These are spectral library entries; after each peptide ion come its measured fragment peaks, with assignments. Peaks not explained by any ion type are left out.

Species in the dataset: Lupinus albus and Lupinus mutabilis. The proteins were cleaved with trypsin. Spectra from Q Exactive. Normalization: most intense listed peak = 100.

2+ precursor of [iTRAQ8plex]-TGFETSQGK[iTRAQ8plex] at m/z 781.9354
picco 1157.608: 44 [y8]
picco 1112.554: 14 [b8]
picco 840.442: 17 [b5]
picco 824.480: 29 [y5]
picco 772.929: 100 [prec-H2O++]
picco 739.390: 39 [b4]
picco 610.350: 26 [b3]
picco 508.340: 30 [y2]
picco 463.282: 22 [b2]
picco 451.320: 47 [y1]
picco 406.263: 32 [b1]
picco 305.212: 46 [whole tag]
Posterior probability: 99%

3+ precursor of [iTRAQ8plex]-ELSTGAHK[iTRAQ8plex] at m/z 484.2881
picco 863.478: 43 [b6]
picco 835.480: 16 [a6]
picco 792.439: 37 [b5]
picco 774.430: 11 [b5-H2O]
picco 716.428: 13 [y4]
picco 634.373: 16 [b3]
picco 616.361: 17 [b3-H2O]
picco 588.378: 30 [y2]
picco 547.341: 29 [b2]
picco 478.283: 21 [prec-H2O+++]
picco 451.318: 100 [y1]
picco 434.255: 75 [b1]
picco 358.722: 13 [y4++]
picco 350.204: 11 [y4-NH3++]
picco 330.213: 11 [y3++]
picco 305.212: 28 [whole tag]
picco 294.693: 95 [y2++]
Posterior probability: 99%

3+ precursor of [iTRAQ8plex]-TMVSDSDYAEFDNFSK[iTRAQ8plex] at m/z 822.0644
picco 1403.629: 25 [b10]
picco 1274.588: 21 [b9]
picco 1203.554: 27 [b8]
picco 1061.556: 16 [y6]
picco 1040.486: 100 [b7]
picco 925.461: 9 [b6]
picco 914.486: 22 [y5]
picco 838.427: 20 [b5]
picco 799.461: 17 [y4]
picco 685.419: 22 [y3]
picco 636.369: 36 [b3]
picco 538.353: 61 [y2]
picco 479.180: 13 [DYAE internal]
picco 451.314: 35 [y1]
picco 406.260: 13 [b1]
picco 350.137: 18 [DYA internal]
picco 305.212: 14 [whole tag]
picco 279.099: 10 [DY internal]
Posterior probability: 99%

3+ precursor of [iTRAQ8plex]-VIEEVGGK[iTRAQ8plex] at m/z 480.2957
picco 775.449: 80 [b4]
picco 747.455: 10 [a4]
picco 646.406: 57 [b3]
picco 618.413: 4 [a3]
picco 565.360: 100 [y3]
picco 517.364: 43 [b2]
picco 508.339: 27 [y2]
picco 451.318: 19 [y1]
picco 404.280: 86 [b1]
picco 376.285: 8 [a1]
picco 372.179: 5 [IEE internal]
picco 305.212: 18 [whole tag]
picco 254.674: 6 [y2++]
picco 243.136: 10 [IE internal]
picco 226.162: 5 [y1++]
picco 215.138: 4 [IE-CO internal]
Posterior probability: 99%